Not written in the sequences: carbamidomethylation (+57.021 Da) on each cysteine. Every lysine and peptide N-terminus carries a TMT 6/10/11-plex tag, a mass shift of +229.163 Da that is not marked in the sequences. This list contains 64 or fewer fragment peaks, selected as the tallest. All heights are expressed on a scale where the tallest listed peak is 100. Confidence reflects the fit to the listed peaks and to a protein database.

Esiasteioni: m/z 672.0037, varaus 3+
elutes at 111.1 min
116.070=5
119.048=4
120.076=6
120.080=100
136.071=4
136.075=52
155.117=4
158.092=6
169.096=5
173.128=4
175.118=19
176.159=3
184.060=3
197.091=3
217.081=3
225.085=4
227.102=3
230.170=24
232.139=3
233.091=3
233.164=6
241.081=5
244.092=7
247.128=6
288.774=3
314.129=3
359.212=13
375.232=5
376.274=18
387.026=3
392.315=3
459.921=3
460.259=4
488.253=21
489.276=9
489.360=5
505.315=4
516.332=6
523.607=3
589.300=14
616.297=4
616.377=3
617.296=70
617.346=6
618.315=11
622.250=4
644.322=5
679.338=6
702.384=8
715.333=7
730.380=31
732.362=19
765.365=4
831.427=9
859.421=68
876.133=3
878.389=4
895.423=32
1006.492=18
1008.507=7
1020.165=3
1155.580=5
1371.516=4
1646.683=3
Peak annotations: imm F = 120.080, imm Y = 136.075, y1-NH3 = 158.092, y1 = 175.118, tag ion = 230.170, int. NE = 244.092, b1 = 359.212, y3 = 375.232, a2 = 460.259, b2 = 488.253, y4 = 489.276, a3 = 589.300, b3 = 617.296, y5 = 618.315, a4 = 702.384, y6-NH3 = 715.333, b4 = 730.380, y6 = 732.362, a5 = 831.427, b5 = 859.421, y7-NH3 = 878.389, y7 = 895.423, b6 = 1006.492, y8 = 1008.507, y9 = 1155.580
Leading candidate: EEEIEFLYNENTVR - 99%
Explained intensity: 77%; Cleavages seen: 12 of 13; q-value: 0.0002; Organism: Homo sapiens; Neutral mass: 2012.989 Da

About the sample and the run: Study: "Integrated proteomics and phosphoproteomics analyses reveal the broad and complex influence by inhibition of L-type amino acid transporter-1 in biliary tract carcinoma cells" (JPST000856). The sample under study is from Homo sapiens. Protein digestion was performed with trypsin. The instrument was Q Exactive.